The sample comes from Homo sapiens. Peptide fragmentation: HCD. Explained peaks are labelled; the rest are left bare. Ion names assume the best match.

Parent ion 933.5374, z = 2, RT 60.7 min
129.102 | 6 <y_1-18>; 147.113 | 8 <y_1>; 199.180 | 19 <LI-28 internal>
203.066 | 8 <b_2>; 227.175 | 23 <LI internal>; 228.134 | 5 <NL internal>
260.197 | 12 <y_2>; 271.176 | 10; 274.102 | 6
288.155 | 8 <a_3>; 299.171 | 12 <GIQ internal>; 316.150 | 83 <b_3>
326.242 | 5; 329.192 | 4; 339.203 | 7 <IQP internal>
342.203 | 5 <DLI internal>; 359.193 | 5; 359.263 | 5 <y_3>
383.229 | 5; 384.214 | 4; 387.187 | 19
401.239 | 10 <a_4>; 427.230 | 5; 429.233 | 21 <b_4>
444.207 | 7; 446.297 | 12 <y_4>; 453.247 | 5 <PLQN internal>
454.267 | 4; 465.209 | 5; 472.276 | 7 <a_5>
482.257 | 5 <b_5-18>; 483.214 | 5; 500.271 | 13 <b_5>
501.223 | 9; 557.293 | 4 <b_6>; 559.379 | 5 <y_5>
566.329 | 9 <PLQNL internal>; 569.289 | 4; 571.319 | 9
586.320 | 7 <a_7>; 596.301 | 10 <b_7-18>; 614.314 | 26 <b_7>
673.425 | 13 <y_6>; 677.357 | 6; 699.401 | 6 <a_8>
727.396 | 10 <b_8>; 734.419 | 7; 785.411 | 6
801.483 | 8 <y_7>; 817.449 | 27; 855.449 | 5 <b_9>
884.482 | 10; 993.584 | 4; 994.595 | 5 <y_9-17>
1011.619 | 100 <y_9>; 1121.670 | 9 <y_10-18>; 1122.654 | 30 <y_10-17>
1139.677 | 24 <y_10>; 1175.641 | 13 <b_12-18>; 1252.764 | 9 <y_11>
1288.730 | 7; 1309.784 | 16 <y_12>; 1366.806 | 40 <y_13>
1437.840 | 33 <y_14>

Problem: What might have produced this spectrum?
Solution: SDLIAGGIQPLQNLSVLK, probability 99%